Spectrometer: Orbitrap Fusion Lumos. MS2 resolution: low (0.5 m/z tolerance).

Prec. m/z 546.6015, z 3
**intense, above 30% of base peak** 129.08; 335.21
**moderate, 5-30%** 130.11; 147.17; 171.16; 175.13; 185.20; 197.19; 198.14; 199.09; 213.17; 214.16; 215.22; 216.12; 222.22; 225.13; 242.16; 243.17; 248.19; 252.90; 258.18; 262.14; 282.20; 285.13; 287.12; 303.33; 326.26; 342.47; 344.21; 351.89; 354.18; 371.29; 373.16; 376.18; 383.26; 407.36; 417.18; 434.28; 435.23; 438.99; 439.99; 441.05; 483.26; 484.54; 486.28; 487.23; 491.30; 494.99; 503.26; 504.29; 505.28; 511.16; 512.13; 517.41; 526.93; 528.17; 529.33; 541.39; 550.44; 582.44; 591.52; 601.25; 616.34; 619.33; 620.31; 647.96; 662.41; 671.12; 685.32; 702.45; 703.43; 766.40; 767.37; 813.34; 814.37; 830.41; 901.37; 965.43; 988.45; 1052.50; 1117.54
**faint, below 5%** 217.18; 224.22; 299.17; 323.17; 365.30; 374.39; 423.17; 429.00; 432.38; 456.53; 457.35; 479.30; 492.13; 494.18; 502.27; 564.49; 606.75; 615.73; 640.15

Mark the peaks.
147.17: y1
303.33: y2
417.18: y3
504.29: y4
619.33: y5
766.40: y6
965.43: y8
483.26: y8^2
1052.50: y9
526.93: y9^2
647.96: y11^2
216.12: b2
344.21: b3
129.08: y1-H2O
486.28: y4-H2O
487.23: y4-NH3
582.44: y10-H2O^2
505.28: y4 13C
620.31: y5 13C
767.37: y6 13C

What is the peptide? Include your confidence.
- SKQLESAQM(ox)DSNRK: near certain

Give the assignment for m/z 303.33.
m/z 303.33 is labelled y2, which refers to the last 2 residues (RK), charge 1+.

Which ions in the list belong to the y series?
y1, y2, y3, y4, y5, y6, y8, y9 and y11.

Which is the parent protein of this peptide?
Kinesin heavy chain isoform 5C (Kif5c, P28738), residues 604 to 617.